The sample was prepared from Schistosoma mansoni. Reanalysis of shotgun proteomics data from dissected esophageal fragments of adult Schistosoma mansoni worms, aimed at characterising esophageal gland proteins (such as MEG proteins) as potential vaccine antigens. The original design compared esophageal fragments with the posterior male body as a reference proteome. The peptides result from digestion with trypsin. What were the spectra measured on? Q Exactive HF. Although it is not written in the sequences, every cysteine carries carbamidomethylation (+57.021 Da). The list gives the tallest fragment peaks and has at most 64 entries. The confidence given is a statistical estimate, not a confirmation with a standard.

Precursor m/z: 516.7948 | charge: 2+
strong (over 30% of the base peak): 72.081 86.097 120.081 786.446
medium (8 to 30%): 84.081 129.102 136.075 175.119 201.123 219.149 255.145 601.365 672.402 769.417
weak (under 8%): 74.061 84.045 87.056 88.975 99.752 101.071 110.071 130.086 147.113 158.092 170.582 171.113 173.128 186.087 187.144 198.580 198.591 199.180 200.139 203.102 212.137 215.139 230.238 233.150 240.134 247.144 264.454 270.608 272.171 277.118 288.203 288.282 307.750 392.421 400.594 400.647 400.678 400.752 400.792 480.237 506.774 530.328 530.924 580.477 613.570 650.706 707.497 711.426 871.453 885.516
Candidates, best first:
1) FVNAAELLR - 99%
Mods: none; Molecular formula: C47H77N13O13; Theoretical neutral mass: 1031.5764 Da; Mass error: -1.3 ppm; Explained intensity: 65%; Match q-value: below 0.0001; From protein: Putative ribose-phosphate pyrophosphokinase 1,2 (G4VHZ6); Protein positions: 288-296; Organism: Schistosoma mansoni; Residues whose order the peaks leave open: E6-L7
Assignments: 72.081 (immonium V), 84.045 (immonium E-H2O), 86.097 (immonium L/I), 87.056 (immonium N), 120.081 (immonium F), 158.092 (y1-NH3), 175.119 (y1), 186.087 (int(NA)), 219.149 (a2), 247.144 (b2), 288.203 (y2), 530.328 (y4), 601.365 (y5), 672.402 (y6), 769.417 (y7-NH3), 786.446 (y7), 885.516 (y8)